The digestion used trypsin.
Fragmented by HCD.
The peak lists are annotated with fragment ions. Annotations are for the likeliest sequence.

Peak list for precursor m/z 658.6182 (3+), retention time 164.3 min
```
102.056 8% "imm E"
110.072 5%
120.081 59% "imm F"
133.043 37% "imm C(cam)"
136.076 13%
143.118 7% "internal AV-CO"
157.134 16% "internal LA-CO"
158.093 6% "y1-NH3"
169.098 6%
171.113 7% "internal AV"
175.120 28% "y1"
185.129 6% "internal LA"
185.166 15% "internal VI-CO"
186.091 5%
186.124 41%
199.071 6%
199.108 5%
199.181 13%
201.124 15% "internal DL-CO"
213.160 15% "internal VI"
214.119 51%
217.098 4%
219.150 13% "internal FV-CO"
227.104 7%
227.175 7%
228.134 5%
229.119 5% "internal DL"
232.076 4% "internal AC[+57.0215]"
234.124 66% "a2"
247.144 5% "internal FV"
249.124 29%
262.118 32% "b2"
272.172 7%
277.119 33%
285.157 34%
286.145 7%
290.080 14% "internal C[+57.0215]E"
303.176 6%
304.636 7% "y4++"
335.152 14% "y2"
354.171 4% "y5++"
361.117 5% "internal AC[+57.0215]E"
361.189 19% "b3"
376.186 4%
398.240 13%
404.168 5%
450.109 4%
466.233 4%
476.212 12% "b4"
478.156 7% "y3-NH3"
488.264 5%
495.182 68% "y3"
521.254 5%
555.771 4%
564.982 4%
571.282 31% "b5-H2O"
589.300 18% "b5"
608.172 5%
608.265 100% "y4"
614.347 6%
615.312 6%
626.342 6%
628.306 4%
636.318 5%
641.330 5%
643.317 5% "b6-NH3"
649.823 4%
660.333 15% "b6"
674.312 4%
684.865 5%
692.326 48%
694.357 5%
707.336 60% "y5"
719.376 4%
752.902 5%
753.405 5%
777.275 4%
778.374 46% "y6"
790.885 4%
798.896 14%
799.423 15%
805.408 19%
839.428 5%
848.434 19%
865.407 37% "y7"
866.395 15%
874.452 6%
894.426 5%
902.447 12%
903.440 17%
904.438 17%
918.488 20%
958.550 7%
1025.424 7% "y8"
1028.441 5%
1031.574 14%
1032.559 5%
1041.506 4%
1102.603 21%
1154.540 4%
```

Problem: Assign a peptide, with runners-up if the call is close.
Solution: {"NFVDLAC[+57.0215]EC[+57.0215]SAVIC[+57.0215]C[+57.0215]R": 0.99}